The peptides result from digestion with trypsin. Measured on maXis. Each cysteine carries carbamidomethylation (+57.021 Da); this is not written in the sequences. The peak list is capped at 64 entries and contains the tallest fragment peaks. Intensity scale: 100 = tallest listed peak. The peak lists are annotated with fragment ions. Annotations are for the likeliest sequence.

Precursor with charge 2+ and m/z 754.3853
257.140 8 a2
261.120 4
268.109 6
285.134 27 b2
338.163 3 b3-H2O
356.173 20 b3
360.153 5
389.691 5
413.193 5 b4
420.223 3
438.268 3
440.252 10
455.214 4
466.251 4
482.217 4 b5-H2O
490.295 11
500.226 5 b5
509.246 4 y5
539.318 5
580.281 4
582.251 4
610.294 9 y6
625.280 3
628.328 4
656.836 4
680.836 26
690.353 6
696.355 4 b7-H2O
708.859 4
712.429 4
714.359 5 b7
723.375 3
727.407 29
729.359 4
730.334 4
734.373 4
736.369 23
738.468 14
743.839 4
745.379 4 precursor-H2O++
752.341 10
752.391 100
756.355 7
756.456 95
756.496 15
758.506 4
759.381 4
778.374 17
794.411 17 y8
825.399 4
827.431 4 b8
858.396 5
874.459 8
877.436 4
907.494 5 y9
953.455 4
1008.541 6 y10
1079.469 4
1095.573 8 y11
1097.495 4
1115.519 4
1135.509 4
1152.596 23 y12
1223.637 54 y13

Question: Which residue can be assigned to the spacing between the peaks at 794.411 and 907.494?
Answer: Observed difference: 113.083. Matching residue: leucine or isoleucine (L/I). Residue mass: 113.084.

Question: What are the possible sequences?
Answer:
1. FHAGSTILATGGYGR, 99%

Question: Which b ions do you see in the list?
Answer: b2, b3, b4, b5, b7 and b8.

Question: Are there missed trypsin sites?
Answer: Missed sites: 0.

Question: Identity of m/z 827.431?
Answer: It is b8 at m/z 827.431: the first 8 residues (FHAGSTIL), charge 1+.